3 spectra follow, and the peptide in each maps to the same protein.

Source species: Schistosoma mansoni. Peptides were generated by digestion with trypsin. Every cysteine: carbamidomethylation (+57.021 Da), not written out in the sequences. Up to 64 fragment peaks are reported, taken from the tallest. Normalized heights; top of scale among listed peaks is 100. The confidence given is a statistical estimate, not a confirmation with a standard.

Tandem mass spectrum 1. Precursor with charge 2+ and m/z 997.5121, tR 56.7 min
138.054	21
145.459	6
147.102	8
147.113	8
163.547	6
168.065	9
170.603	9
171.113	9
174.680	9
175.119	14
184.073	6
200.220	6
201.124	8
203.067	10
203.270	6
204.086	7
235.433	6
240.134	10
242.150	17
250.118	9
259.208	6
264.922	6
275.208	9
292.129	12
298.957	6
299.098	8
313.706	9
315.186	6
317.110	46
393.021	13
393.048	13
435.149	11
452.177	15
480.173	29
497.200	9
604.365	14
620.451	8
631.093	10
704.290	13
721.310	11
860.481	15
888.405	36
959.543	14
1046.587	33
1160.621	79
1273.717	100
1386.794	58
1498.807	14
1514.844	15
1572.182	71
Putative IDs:
1. DSNYQLLNSVQQSLEKK, probability 99%
Annotation:
- y1, 147.11
- int(SL), 201.12
- b2, 203.07
- int(QL), 242.15
- y2, 275.21
- int(YQ), 292.13
- b3-H2O, 299.10
- b3, 317.11
- a4, 452.18
- b4, 480.17
- y5, 604.37
- b6-NH3, 704.29
- b6, 721.31
- y7, 860.48
- y8, 959.54
- y9, 1046.59
- y10, 1160.62
- y11, 1273.72
- y12, 1386.79
- y13, 1514.84

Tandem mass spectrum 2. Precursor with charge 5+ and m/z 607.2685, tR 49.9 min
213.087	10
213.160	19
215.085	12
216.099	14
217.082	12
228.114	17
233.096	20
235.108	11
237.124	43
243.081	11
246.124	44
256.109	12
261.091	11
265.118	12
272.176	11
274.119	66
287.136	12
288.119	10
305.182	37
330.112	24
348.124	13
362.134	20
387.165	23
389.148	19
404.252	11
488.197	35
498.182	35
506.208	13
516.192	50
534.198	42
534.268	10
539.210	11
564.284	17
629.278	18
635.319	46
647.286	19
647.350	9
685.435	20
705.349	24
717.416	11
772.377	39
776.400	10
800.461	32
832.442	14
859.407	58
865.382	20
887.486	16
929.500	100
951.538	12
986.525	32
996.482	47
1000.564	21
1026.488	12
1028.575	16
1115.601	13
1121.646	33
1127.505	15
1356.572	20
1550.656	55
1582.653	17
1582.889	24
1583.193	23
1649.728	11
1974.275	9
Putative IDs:
1. EMSWIADTYANTVGHNDMHSHACVTGK, probability 99%
Annotation:
- a2, 233.10
- b2-H2O, 243.08
- b2, 261.09
- y8³⁺, 287.14
- int(ADT), 288.12
- y3, 305.18
- b3-H2O, 330.11
- b3, 348.12
- y4, 404.25
- a4, 506.21
- b4-H2O, 516.19
- b4, 534.20
- y5, 564.28
- b5-H2O, 629.28
- y6, 635.32
- b5, 647.29
- y7, 772.38
- y8, 859.41
- y9, 996.48
- y10, 1127.51
- y12, 1356.57
- y14, 1550.66
- y15, 1649.73
Likely also present: SIHHMVCMCLDIPDEEIKAK [z=4] - b6 705.35, y6 717.42, y7 832.44, b7 865.38, y8 929.50

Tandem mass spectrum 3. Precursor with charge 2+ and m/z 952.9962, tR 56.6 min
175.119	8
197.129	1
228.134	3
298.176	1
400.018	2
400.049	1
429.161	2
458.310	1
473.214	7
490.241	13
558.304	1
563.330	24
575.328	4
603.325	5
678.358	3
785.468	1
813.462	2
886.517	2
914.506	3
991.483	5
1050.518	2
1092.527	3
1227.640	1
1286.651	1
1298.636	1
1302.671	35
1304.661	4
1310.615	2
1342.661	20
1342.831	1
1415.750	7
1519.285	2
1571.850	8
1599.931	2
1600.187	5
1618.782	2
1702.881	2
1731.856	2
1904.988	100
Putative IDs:
1. FADRIPITPSEDFQLR, probability 99%
Annotation:
- y1, 175.12
- int(PSED), 429.16
- b4-NH3, 473.21
- b4, 490.24
- y4, 563.33
- a5, 575.33
- b5, 603.33
- y5, 678.36
- a7, 785.47
- b7, 813.46
- a8, 886.52
- b8, 914.51
- y8, 991.48
- y9, 1092.53
- b11, 1227.64
- y11, 1302.67
- b12, 1342.66
- y12, 1415.75
- y13, 1571.85
- parent, 1904.99

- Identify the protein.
  Glutamate dehydrogenase (G4LYZ1).

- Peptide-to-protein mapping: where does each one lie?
  EMSWIADTYANTVGHNDMHSHACVTGK (207-233), DSNYQLLNSVQQSLEKK (437-453), FADRIPITPSEDFQLR (454-469).

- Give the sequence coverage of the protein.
  The sequence coverage is 60 of 473 residues, equal to 13%.